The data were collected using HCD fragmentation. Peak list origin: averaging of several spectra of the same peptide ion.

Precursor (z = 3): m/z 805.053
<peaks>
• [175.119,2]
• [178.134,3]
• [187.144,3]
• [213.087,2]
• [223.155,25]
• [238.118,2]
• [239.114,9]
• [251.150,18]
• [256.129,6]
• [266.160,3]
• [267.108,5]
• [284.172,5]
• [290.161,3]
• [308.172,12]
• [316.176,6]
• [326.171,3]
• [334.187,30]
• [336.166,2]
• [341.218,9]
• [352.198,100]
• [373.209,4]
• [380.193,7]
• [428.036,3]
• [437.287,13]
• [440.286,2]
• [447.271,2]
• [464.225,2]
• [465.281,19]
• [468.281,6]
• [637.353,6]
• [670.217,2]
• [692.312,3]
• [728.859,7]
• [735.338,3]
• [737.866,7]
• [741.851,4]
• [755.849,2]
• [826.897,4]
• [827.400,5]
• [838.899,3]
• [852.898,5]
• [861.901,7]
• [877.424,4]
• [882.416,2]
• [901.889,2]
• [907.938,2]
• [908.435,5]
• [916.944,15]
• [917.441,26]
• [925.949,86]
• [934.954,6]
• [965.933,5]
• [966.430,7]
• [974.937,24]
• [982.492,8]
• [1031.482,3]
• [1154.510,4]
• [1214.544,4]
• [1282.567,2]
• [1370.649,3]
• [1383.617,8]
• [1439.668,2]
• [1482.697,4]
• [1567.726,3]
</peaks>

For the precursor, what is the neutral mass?
2412.137 Da; that is (m/z − 1.00728) times 3.

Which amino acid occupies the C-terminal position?
The residue is lysine (K).

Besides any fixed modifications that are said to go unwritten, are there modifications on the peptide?
Yes, namely carbamidomethylation on C12 and phosphorylation on S17.

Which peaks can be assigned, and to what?
a2 = 187.144, internal HI-CO = 223.155, internal PTG-H2O = 238.118, internal TH = 239.114, internal HI = 251.150, internal PTG = 256.129, y2-H2O = 266.160, y2 = 284.172, b3-H2O = 334.187, b3 = 352.198, a4 = 437.287, b4-H2O = 447.271, b4 = 465.281, internal PTGIV = 468.281, y5-H3PO4 = 637.353, y11-H3PO4++ = 692.312, y12-H3PO4++ = 741.851, y14-H3PO4++ = 826.897, y14-H3PO4++ isotope = 827.400, y15-H3PO4++ = 877.424, y16-H3PO4++ = 925.949, y16-H2O++ = 965.933, y16-NH3++ = 966.430, y16++ = 974.937, y17-H3PO4++ = 982.492, y17++ = 1031.482, y9-H3PO4 = 1154.510, y10-H3PO4 = 1282.567, y11-H3PO4 = 1383.617, y12-H3PO4 = 1482.697

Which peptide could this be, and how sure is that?
ITHIPTGIVTQC[Carbamidomethyl]QNDRS[Phospho]QHK (99%)

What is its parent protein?
Peptide chain release factor RF2 (prfB, P07012), residues 263 to 282.

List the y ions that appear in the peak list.
y2, y16 and y17.

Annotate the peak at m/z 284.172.
The signal at m/z 284.172 corresponds to y2, namely the last 2 residues (HK), charge 1+.

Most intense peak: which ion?
The annotation at m/z 352.198 is b3, which stands for the first 3 residues (ITH), charge 1+.